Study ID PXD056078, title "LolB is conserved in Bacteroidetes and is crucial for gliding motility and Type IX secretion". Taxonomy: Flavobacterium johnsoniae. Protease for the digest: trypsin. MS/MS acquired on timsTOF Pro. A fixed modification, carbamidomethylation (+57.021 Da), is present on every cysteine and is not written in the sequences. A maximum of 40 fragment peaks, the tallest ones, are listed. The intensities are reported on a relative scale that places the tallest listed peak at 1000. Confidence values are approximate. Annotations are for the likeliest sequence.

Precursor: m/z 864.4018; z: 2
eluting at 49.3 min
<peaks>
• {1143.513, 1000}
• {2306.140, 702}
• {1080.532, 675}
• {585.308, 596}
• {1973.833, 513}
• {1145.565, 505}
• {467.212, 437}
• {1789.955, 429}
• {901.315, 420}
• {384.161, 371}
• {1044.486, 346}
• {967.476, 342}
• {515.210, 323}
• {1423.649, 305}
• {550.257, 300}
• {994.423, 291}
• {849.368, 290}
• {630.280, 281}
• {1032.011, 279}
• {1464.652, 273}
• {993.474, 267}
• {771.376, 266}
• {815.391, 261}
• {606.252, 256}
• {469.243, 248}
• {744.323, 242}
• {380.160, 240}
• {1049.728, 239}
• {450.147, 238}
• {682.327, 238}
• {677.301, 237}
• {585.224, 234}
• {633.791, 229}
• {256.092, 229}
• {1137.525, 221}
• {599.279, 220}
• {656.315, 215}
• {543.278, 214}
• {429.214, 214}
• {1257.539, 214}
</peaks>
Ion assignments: 467.212 y4, 585.308 b6, 630.280 y5, 677.301 internal PGDLMY, 967.476 b10, 1080.532 b11-H2O, 1143.513 y10, 1257.539 y11, 1464.652 b14-NH3
Shortlist:
1) GNVVTNPGDLMYYGID (prob. 85%)
2) another sequence or form (prob. 15%)
Mods: none
Calculated mass: 1726.7872 Da
Error: +1.0 ppm
Intensity explained: 30%
Bonds covered: 5 of 15
Measured neutral mass: 1726.789 Da
Specificity: one end was not made by the enzyme